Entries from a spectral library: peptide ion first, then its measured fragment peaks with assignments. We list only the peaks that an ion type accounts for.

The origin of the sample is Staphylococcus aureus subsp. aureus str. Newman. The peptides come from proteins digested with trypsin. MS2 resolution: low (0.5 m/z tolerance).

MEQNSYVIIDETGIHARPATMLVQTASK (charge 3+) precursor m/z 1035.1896
[687.54,6] y13++;
[753.28,4] b6;
[756.13,13] y14++;
[841.22,13] y16++;
[852.60,6] b7;
[891.75,7] y17++;
[948.73,15] y26+++;
[956.27,25] y18++;
[991.77,8] y27+++;
[1013.80,53] y19++;
[1070.36,60] y20++;
[1126.95,100] y21++;
[1146.71,6] y11;
[1176.45,76] y22++;
[1258.06,49] y23++;
[1301.58,29] y24++;
[1349.95,11] b24++;
[1358.59,34] y25++;
[1422.62,8] y26++
Confidence: 99%

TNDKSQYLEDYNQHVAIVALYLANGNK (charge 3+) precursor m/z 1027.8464
[503.45,15] y5;
[779.49,26] y7;
[837.68,17] b7;
[860.08,18] b14-H2O++;
[892.54,31] y8;
[918.42,71] b15++;
[944.85,51] y17++;
[954.39,54] b16++;
[963.55,61] y9;
[1010.86,44] b17++;
[1060.32,23] b18++;
[1062.73,45] y10;
[1063.83,15] y10 iso1;
[1095.54,25] b19++;
[1123.52,24] y20++;
[1152.13,21] b20++;
[1175.82,38] y11;
[1194.71,20] b10;
[1205.00,36] y21++;
[1246.82,100] y12;
[1247.87,46] y12 iso1;
[1290.63,24] b22++;
[1312.52,78] y23++;
[1346.09,34] y13;
[1611.02,15] y15
Confidence: 99%